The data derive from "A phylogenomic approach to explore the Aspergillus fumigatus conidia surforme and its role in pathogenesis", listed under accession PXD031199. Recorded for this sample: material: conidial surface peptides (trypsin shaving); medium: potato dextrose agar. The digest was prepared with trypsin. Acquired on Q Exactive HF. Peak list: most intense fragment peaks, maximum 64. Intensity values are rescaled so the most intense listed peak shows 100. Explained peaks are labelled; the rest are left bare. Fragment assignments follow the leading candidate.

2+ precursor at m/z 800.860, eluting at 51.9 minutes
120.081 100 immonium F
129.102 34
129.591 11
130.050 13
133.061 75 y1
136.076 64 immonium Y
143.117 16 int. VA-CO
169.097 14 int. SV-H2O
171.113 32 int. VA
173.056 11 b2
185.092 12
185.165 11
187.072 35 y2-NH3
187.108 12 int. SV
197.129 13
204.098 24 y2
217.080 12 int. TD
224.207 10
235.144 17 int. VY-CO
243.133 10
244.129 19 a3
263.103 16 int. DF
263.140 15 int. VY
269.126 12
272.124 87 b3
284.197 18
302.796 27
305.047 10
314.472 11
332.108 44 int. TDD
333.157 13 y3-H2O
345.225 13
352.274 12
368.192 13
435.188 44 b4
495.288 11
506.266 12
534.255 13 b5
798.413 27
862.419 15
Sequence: DGVYVAQSVTDDFAN
How sure: 90%
Mods: none
Calculated monoisotopic mass: 1599.7053 Da
Matched intensity: 69%
Observed mass: 1599.705 Da
Cleavage: one end was not made by the enzyme